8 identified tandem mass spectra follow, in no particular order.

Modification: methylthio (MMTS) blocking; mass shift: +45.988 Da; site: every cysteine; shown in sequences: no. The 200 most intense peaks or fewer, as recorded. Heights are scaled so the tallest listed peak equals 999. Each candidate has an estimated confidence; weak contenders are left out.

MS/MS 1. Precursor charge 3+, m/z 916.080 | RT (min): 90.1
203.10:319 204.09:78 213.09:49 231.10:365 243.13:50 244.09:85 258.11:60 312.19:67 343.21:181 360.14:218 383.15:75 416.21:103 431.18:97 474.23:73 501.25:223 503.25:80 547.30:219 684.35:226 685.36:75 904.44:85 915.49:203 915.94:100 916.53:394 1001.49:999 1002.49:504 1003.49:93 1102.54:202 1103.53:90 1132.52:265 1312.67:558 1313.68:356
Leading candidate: TEEAAADGGGGM[Oxidation]QNEPLTPGYHGFPAR 90%
Elemental formula: C116H172N34O42S
Calculated mass: 2745.2089 Da
Assignments:
343.21: y3+
547.30: y5+
684.35: y6+
904.44: y8+
1001.49: y9+
501.25: y9++
1102.54: y10+
1312.67: y12+
231.10: b2+
360.14: b3+
431.18: b4+
213.09: b2-H2O+
203.10: a2+
244.09: int(NE)
258.11: int(AAD)
312.19: int(PLT)
1002.49: y9+ isotope
1003.49: y9+ 2nd isotope
1103.53: y10+ isotope
1313.68: y12+ isotope

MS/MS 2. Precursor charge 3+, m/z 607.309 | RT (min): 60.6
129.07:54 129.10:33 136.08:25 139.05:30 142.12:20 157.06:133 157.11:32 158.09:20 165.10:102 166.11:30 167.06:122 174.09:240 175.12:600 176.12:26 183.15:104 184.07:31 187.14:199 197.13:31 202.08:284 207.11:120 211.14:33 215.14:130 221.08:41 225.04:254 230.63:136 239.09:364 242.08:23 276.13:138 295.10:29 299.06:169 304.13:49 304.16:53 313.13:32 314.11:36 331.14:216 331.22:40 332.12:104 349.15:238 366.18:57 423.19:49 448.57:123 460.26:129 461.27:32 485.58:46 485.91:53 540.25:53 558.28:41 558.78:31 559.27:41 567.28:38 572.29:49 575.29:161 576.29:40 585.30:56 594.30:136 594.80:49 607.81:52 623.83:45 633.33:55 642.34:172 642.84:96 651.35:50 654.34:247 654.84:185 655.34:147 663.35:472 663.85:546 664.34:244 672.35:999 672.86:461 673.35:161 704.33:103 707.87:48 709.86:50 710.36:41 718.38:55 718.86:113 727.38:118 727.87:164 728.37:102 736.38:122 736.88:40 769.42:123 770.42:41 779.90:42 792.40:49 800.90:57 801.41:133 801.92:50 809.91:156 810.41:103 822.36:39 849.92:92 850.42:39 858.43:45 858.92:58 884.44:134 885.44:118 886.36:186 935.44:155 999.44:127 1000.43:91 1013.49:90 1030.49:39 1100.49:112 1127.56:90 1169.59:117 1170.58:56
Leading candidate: NSFQPISSLRDDERR 99%
Elemental formula: C75H122N26O27
Calculated mass: 1818.8973 Da
Assignments:
175.12: y1+
331.22: y2+
166.11: y2++
460.26: y3+
230.63: y3++
575.29: y4+
567.28: y9++
623.83: y10++
672.35: y11++
736.38: y12++
809.91: y13++
202.08: b2+
349.15: b3+
157.11: y1-H2O+
158.09: y1-NH3+
558.28: y9-H2O++
663.35: y11-H2O++
663.85: y11-NH3++
727.38: y12-H2O++
727.87: y12-NH3++
801.41: y13-NH3++
184.07: b2-H2O+
331.14: b3-H2O+
332.12: b3-NH3+
174.09: a2+
183.15: int(PI-CO)
211.14: int(PI)
276.13: int(FQ)
176.12: y1+ isotope
461.27: y3+ isotope
558.78: y9-H2O++ isotope
576.29: y4+ isotope
664.34: y11-NH3++ isotope
672.86: y11++ isotope
673.35: y11++ 2nd isotope
728.37: y12-NH3++ isotope
736.88: y12++ isotope
801.92: y13-NH3++ isotope
810.41: y13++ isotope

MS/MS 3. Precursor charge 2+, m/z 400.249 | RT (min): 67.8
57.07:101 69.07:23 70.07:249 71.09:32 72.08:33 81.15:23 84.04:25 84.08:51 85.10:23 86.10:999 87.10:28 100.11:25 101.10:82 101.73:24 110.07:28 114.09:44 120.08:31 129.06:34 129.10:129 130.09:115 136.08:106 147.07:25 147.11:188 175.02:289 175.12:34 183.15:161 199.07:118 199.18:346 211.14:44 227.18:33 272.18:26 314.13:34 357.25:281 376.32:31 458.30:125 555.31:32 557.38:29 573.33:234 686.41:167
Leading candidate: LLDTPIK 99%
Elemental formula: C37H66N8O11
Calculated mass: 798.4851 Da
Assignments:
147.11: y1+
357.25: y3+
458.30: y4+
573.33: y5+
686.41: y6+
227.18: b2+
129.10: y1-H2O+
130.09: y1-NH3+
555.31: y5-H2O+
199.18: a2+
183.15: int(PI-CO)
211.14: int(PI)
314.13: int(DTP)
70.07: imm P
84.08: imm K-NH3
86.10: imm L/I
87.10: imm L/I isotope

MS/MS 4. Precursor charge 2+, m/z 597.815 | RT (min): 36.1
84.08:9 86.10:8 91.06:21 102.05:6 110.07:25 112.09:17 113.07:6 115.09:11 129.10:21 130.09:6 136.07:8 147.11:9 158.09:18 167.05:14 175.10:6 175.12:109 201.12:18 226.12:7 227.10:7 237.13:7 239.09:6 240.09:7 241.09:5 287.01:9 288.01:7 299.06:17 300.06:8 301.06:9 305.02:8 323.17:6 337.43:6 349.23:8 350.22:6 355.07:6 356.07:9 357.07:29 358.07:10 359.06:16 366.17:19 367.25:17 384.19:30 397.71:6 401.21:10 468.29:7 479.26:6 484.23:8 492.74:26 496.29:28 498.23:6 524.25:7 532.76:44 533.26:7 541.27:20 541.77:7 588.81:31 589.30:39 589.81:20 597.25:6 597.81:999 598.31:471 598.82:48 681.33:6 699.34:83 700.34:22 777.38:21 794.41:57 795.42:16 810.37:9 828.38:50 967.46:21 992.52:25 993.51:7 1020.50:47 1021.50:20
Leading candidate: LPREPSNPER 99%
Elemental formula: C50H83N17O17
Calculated mass: 1193.6153 Da
Assignments:
175.12: y1+
401.21: y3+
699.34: y6+
828.38: y7+
492.74: y8++
541.27: y9++
367.25: b3+
496.29: b4+
794.41: b7+
397.71: b7++
1020.50: b9+
158.09: y1-NH3+
384.19: y3-NH3+
498.23: y4-NH3+
681.33: y6-H2O+
810.37: y7-H2O+
967.46: y8-NH3+
484.23: y8-NH3++
532.76: y9-NH3++
349.23: b3-H2O+
350.22: b3-NH3+
479.26: b4-NH3+
777.38: b7-NH3+
468.29: a4+
992.52: a9+
588.81: p-H2O++
589.30: p-NH3++
597.81: p++
227.10: int(EP)
86.10: imm L/I
102.05: imm E
112.09: imm R-NH3
533.26: y9-NH3++ isotope
541.77: y9++ isotope
589.81: p-NH3++ isotope
598.31: p++ isotope
598.82: p++ 2nd isotope
700.34: y6+ isotope
795.42: b7+ isotope
1021.50: b9+ isotope

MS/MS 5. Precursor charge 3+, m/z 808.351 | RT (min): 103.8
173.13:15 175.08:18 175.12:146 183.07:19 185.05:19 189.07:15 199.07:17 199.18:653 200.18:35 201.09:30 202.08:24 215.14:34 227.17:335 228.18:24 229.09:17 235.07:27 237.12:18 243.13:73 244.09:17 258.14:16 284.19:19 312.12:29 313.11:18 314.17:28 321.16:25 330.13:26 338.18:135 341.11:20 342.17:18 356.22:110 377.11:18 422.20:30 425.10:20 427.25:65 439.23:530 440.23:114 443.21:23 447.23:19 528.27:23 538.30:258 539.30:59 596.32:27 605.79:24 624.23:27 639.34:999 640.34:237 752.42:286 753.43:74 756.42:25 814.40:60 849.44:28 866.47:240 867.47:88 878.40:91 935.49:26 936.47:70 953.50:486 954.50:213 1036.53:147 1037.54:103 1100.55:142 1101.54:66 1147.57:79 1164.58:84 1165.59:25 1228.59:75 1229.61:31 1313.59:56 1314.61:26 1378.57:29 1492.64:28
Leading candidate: LIEAEDNM[Oxidation]NCQM[Oxidation]SNITVTYR 99%
Elemental formula: C97H159N27O37S4
Calculated mass: 2422.0273 Da
Assignments:
175.12: y1+
338.18: y2+
439.23: y3+
538.30: y4+
639.34: y5+
752.42: y6+
866.47: y7+
953.50: y8+
1100.55: y9+
1228.59: y10+
227.17: b2+
356.22: b3+
427.25: b4+
321.16: y2-NH3+
422.20: y3-NH3+
849.44: y7-NH3+
935.49: y8-H2O+
936.47: y8-NH3+
1036.53: y9-CH4SO+
605.79: y10-H2O++
1313.59: y11-CH4SO+
199.18: a2+
183.07: int(EA-H2O)
201.09: int(EA)
202.08: int(SN)
215.14: int(IT)
235.07: int(M[Oxidation]S)
243.13: int(IE)
312.12: int(EAE-H2O)
314.17: int(IEA)
330.13: int(EAE)
377.11: int(DNM[Oxidation])
425.10: int(CQM[Oxidation])
443.21: int(IEAE)
200.18: a2+ isotope
228.18: b2+ isotope
440.23: y3+ isotope
539.30: y4+ isotope
640.34: y5+ isotope
753.43: y6+ isotope
867.47: y7+ isotope
954.50: y8+ isotope
1037.54: y9-CH4SO+ isotope

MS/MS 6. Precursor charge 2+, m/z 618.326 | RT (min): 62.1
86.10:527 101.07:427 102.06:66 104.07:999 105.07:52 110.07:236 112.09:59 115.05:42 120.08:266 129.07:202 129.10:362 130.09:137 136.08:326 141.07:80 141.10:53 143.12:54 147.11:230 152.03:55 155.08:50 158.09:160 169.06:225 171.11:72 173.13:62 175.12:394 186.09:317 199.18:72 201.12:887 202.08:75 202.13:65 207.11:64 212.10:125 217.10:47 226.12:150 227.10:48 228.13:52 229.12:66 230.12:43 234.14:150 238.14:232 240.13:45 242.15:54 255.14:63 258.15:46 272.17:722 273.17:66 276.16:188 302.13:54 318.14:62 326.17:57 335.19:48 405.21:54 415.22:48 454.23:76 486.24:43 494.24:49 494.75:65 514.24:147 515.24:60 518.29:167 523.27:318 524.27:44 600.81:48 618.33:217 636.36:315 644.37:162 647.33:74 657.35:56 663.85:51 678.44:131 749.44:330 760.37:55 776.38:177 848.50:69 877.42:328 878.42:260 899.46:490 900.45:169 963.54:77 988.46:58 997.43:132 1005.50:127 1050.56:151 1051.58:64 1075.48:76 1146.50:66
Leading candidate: GQSDVLLSTTSK 99%
Elemental formula: C51H90N14O21
Calculated mass: 1234.6405 Da
Assignments:
147.11: y1+
234.14: y2+
335.19: y3+
523.27: y5+
636.36: y6+
749.44: y7+
848.50: y8+
963.54: y9+
1050.56: y10+
186.09: b2+
129.10: y1-H2O+
130.09: y1-NH3+
169.06: b2-NH3+
158.09: a2+
302.13: int(SDV)
415.22: int(SDVL)
86.10: imm L/I
101.07: imm Q
524.27: y5+ isotope
1051.58: y10+ isotope

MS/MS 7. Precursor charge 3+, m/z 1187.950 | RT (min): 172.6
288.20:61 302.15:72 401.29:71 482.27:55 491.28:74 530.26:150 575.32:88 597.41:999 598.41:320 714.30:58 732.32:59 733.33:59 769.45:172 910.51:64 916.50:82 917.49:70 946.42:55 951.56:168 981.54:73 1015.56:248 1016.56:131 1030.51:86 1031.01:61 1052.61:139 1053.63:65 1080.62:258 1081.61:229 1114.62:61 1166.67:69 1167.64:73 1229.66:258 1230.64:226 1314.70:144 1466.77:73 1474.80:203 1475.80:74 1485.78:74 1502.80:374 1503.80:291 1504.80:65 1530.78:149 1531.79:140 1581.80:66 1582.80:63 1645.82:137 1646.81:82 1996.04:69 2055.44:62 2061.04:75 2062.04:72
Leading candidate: QLSRPLSQAVSFSTPFGLDSDVDVVM[Oxidation]GDPVLLR 99%
Elemental formula: C157H253N41O51S
Calculated mass: 3560.8185 Da
Assignments:
288.20: y2+
401.29: y3+
597.41: y5+
769.45: y7+
916.50: y8+
1015.56: y9+
1114.62: y10+
1229.66: y11+
1530.78: y14+
1645.82: y15+
1030.51: y19++
910.51: b8+
981.54: b9+
491.28: b9++
1080.62: b10+
1167.64: b11+
1314.70: b12+
1502.80: b14+
951.56: y9-CH4SO+
1996.04: y19-CH4SO+
482.27: b9-H2O++
575.32: b11-H2O++
1485.78: b14-NH3+
1581.80: b15-H2O+
1052.61: a10+
1474.80: a14+
302.15: int(PFG)
530.26: int(PFGLD)
598.41: y5+ isotope
917.49: y8+ isotope
1016.56: y9+ isotope
1031.01: y19++ isotope
1053.63: a10+ isotope
1475.80: a14+ isotope
1503.80: b14+ isotope
1504.80: b14+ 2nd isotope
1531.79: y14+ isotope
1582.80: b15-H2O+ isotope
1646.81: y15+ isotope

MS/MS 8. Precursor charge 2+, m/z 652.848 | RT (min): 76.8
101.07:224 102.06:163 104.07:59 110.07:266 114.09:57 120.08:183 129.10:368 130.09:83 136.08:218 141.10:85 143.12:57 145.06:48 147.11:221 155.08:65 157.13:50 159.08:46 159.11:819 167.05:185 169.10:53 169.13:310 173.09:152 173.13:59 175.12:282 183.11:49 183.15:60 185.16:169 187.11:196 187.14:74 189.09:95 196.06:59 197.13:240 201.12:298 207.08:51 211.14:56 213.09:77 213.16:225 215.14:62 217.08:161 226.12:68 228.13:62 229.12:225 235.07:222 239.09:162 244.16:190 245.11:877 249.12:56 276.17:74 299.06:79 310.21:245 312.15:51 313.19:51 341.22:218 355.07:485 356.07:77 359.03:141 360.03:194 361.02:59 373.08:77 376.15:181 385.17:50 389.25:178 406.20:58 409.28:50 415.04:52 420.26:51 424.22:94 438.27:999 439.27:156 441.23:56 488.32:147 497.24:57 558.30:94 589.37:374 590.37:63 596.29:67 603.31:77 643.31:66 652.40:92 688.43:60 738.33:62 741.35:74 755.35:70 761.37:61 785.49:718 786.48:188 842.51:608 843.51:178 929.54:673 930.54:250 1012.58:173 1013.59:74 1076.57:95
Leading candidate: VEM[Oxidation]SGPVTVLTR 99%
Elemental formula: C55H97N15O19S
Calculated mass: 1303.6806 Da
Assignments:
175.12: y1+
276.17: y2+
389.25: y3+
488.32: y4+
589.37: y5+
688.43: y6+
785.49: y7+
842.51: y8+
929.54: y9+
1076.57: y10+
603.31: y11++
229.12: b2+
376.15: b3+
312.15: b3-CH4SO+
201.12: a2+
102.06: imm E
590.37: y5+ isotope
843.51: y8+ isotope
930.54: y9+ isotope

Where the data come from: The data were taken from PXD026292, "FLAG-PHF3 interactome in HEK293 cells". Sample species: Homo sapiens. The study identifies PHF3 as a reader of the phosphorylated RNA polymerase II C-terminal domain and a regulator of transcription and mRNA stability. This dataset maps the PHF3 interactome: FLAG-tagged PHF3 was transiently expressed in HEK293T cells and immunoprecipitated with anti-FLAG beads, with empty-vector immunoprecipitations as controls, across several independent experiments. Proteolysis was carried out with trypsin. How were the spectra acquired? On Q Exactive, using HCD.